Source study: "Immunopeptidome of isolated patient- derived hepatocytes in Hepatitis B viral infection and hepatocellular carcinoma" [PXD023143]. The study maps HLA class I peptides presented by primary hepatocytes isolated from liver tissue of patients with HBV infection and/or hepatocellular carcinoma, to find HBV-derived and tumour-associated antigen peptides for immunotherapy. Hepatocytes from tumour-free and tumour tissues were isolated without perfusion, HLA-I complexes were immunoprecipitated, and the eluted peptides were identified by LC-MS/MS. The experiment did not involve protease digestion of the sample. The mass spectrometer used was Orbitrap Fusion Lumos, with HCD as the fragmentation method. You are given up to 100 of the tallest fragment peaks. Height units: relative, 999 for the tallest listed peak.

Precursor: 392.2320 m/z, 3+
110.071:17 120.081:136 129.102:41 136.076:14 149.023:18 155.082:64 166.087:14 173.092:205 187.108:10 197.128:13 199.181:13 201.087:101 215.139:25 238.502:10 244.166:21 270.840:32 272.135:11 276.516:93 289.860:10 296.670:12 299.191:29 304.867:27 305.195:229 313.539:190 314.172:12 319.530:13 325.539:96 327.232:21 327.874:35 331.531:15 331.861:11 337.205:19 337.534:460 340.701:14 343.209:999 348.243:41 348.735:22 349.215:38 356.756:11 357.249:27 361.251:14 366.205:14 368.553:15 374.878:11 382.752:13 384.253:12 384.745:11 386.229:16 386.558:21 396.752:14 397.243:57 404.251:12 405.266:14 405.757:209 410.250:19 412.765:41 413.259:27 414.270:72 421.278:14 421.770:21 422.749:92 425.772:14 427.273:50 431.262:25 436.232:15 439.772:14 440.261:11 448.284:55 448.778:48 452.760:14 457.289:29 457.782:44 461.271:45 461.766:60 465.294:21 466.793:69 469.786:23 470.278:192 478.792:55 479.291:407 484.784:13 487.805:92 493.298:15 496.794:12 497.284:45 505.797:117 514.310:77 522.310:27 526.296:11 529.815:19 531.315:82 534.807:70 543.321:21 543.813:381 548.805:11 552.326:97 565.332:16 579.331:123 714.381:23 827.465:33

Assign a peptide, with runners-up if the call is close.
AELLRRRNF
Reliability: high
Lower-ranked matches: nothing close

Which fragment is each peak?
imm F 120.08; y1 166.09; a2 173.09; b2 201.09; y4^2+ 296.67; b3 314.17; y7^3+ 325.54; y5-17^2+ 366.21; y8^3+ 368.55; precursor-18^3+ 386.23; precursor-17^3+ 386.56; y6-17^2+ 422.75; y6^2+ 431.26; y3 436.23; b7-17^2+ 439.77; b7^2+ 448.28; y7-17^2+ 479.29; y7^2+ 487.81; b8-17^2+ 496.79; y8-18^2+ 543.32; y8-17^2+ 543.81; y8^2+ 552.33